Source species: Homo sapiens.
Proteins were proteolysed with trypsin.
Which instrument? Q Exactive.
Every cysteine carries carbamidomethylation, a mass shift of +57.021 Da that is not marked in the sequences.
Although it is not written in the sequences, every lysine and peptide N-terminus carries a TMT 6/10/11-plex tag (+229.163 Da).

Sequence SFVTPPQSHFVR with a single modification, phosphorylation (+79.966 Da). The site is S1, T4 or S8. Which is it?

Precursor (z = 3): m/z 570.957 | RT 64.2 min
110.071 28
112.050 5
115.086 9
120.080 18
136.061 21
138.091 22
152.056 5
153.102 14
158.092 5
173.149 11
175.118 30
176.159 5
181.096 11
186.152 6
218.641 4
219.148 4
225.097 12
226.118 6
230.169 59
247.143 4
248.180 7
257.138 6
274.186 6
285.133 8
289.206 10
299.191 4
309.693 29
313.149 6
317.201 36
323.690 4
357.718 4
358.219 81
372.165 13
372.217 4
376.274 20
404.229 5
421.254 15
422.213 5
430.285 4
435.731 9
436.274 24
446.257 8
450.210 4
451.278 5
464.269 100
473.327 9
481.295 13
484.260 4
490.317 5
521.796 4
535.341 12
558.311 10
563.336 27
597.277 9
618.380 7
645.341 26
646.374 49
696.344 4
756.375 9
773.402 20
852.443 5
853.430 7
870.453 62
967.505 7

T4, not S1, is consistent with b1 at 317.201, b2 at 464.269 and b3 at 563.336. The site that agrees with y5 at 645.341, y6 at 773.402 and y7 at 870.453 is T4 and not S8. Modification site T4, peptide SFVT[Phospho]PPQSHFVR.

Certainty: 99%
What each peak is: 464.269: b2 | 870.453: y7 | 230.169: whole tag | 646.374: b4-H3PO4 | 317.201: b1 | 175.118: y1 | 110.071: Imm-H | 563.336: b3 | 645.341: y5 | 436.274: a2 | 773.402: y6 | 120.080: Imm-F | 421.254: y3 | 372.165: int(SHF) | 225.097: int(SH) | 535.341: a3 | 558.311: y4 | 289.206: a1 | 597.277: int(PQSHF) | 435.731: y7++ | 756.375: y6-NH3 | 446.257: b2-H2O | 285.133: int(HF) | 967.505: y8 | 853.430: y7-NH3 | 226.118: int(PQ) | 313.149: int(PQS) | 274.186: y2 | 257.138: int(HF-CO) | 852.443: y7-H2O | 158.092: y1-NH3 | 404.229: y3-NH3 | 696.344: int(PQSHFV) | 450.210: int(PQSH) | 219.148: int(FV-CO) | 247.143: int(FV) | 484.260: y8++